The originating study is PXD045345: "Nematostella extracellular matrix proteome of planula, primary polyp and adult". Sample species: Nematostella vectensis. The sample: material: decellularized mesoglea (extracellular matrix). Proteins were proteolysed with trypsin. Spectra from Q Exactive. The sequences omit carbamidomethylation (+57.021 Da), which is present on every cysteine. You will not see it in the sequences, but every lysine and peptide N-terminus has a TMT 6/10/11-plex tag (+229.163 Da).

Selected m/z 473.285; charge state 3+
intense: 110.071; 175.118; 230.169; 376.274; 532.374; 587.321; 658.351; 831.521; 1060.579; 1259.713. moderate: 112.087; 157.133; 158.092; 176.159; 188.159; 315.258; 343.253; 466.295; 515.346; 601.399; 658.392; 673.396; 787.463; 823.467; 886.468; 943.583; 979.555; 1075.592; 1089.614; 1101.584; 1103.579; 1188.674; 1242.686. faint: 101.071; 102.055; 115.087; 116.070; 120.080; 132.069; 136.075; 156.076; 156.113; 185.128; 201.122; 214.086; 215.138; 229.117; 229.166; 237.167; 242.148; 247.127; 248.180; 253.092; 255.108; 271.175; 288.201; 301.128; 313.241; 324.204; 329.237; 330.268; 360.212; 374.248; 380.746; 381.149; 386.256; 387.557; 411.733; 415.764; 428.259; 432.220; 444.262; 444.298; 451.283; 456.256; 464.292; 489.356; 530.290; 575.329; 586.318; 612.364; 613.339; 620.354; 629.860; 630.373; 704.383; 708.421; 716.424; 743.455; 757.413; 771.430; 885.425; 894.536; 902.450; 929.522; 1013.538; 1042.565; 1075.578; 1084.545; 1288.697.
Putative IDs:
* LEDALDRK | firm
Chemical formula: C56[13C]8H110N14[15N]2O19 | Calculated mass: 1416.8342 Da | Intensity explained: 44% | Cleavages seen: 6 of 7 | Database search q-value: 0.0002 | Measured neutral mass: 1416.833 Da | Stretches of unproven order: E2-D3
What each peak is:
imm(E)	102.055
imm(R-17)	112.087
intact tag	230.169
a1	315.258
y3^2	324.204
b1	343.253
y1	376.274
y4^2	380.746
a2	444.298
internal-ALDR	456.256
y2-17	515.346
y2	532.374
b3	587.321
y3-17	630.373
y4-17	743.455
y5	831.521
b6	886.468
y6-17	929.522
b7	1042.565
y7	1075.592